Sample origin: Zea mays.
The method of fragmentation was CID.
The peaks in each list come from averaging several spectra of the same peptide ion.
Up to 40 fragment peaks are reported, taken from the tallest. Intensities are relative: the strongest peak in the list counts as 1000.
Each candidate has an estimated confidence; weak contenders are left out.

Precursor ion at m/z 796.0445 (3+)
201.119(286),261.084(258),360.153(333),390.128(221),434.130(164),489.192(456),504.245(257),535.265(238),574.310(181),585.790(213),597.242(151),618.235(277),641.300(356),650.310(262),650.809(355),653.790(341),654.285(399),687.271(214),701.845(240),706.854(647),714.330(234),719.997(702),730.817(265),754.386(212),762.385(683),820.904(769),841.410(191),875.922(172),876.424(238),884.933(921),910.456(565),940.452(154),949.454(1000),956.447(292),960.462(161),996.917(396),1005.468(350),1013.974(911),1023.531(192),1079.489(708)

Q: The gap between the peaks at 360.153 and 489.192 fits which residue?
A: The interval measures 129.039 and matches glutamate (E), residue mass 129.043.

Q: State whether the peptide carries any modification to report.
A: No modification to report.

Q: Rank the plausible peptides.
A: DIMEEQDLLETLDSLHGANSR
Chance of being right: 99%

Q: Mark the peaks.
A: {"201.12": "a2", "261.08": "int ME", "360.15": "b3", "390.13": "int MEE", "489.19": "b4", "504.25": "y5", "535.27": "y10(2+)", "585.79": "y11(2+)", "618.24": "b5", "641.30": "y6", "650.31": "y12(2+)", "650.81": "y12(2+) iso1", "706.85": "y13(2+)", "720.00": "y19(3+)", "754.39": "y7", "820.90": "y15(2+)", "841.41": "y8", "875.92": "y16-H2O(2+)", "876.42": "y16-NH3(2+)", "884.93": "y16(2+)", "940.45": "y17-H2O(2+)", "949.45": "y17(2+)", "956.45": "y9", "1005.47": "y18-NH3(2+)", "1013.97": "y18(2+)", "1079.49": "y19(2+)"}